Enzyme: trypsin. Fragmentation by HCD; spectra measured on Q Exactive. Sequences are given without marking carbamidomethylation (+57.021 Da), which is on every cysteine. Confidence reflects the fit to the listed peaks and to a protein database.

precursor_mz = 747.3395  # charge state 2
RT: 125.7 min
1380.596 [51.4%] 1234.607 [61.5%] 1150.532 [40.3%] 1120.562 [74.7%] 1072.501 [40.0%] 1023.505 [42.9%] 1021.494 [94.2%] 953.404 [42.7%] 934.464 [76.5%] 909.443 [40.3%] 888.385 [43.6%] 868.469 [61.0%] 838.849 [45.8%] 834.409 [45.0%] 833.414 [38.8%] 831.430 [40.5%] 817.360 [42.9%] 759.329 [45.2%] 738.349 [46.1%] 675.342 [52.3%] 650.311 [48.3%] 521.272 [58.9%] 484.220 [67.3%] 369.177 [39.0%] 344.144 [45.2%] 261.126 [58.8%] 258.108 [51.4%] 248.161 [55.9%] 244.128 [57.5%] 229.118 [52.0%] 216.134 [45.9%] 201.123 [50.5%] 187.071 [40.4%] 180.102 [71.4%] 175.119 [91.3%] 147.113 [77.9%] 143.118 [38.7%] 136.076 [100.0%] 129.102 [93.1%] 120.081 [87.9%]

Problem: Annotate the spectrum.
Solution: {"129.102": "y1-H2O", "147.113": "y1", "201.123": "a2", "229.118": "b2", "248.161": "y2", "344.144": "b3", "521.272": "y4", "650.311": "y5", "934.464": "y8", "1021.494": "y9", "1150.532": "y10", "1380.596": "y12"}

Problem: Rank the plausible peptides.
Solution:
1. LN(deam)DESGNLESWTK [almost certain, 99%]